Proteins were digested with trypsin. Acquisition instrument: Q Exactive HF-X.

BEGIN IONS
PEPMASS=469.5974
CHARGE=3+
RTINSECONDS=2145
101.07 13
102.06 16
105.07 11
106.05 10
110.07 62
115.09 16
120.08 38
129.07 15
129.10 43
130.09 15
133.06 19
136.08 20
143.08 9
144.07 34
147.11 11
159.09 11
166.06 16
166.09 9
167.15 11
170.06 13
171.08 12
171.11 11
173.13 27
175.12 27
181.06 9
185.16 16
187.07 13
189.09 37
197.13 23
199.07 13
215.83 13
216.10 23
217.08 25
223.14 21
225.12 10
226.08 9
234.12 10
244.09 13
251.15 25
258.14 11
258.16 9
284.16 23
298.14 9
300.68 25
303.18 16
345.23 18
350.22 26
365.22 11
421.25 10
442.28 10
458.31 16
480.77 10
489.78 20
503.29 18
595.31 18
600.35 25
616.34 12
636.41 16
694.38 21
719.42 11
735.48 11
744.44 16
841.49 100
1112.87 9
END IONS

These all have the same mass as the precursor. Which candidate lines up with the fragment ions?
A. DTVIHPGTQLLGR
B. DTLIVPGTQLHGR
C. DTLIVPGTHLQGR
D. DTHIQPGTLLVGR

Best fit: A
b and y ions matched in the spectrum: 8 for A, 2 for B, 2 for C and 2 for D.

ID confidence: 0.99
Peak labels: 175.12 -> y1, 345.23 -> y3, 458.31 -> y4, 744.44 -> y7, 841.49 -> y8, 421.25 -> y8++, 489.78 -> y9++, 217.08 -> b2, 480.77 -> y9-H2O++, 199.07 -> b2-H2O, 298.14 -> b3-H2O, 189.09 -> a2, 350.22 -> VIH internal, 101.07 -> immonium Q, 110.07 -> immonium H